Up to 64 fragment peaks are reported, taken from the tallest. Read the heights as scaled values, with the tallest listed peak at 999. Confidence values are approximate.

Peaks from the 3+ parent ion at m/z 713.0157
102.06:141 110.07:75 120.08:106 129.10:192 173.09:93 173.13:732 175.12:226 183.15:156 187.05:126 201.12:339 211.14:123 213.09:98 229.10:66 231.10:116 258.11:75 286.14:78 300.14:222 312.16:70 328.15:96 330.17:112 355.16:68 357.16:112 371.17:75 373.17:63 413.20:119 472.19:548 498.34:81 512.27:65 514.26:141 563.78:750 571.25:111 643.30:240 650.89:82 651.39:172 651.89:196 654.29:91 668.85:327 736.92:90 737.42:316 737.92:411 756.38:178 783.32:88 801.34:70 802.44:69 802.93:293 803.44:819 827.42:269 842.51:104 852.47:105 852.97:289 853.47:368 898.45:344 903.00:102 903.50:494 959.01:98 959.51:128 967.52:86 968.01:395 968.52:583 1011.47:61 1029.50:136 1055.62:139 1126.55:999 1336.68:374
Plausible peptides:
#1 (+26)-CGIGDVTEPLPMAAIEAMHR 85%
Backbone bonds with an ion: 14 of 19
Neutral mass: 2136.025 Da
Residues whose order the peaks leave open: C1-G2, T7-E8, P9-L10, A17-H19
Peak labels: 102.06 imm(E), 110.07 imm(H), 175.12 y1, 187.05 b2, 286.14 internal IGD, 300.14 b3, 328.15 internal TEP, 330.17 internal VTE, 357.16 b4, 371.17 internal PMAA, 373.17 internal GDVT, 472.19 b5, 514.26 y4, 563.78 y10^2+, 571.25 b6, 643.30 y5, 654.29 b7-H2O, 668.85 y12^2+, 756.38 y6, 801.34 b8, 827.42 y7, 898.45 y8, 1011.47 b10, 1029.50 y9, 1126.55 y10, 1336.68 y12

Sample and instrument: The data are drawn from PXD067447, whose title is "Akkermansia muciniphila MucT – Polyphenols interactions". The sample was sourced from Akkermansia muciniphila ATCC BAA-835. Recorded for this sample: strain: MucT (ATCC BAA-835); material: cells; medium: basal medium; treatment: vehicle control; time: 21 h. Digestion: trypsin. Acquisition details: instrument Orbitrap Exploris 480, fragmentation HCD.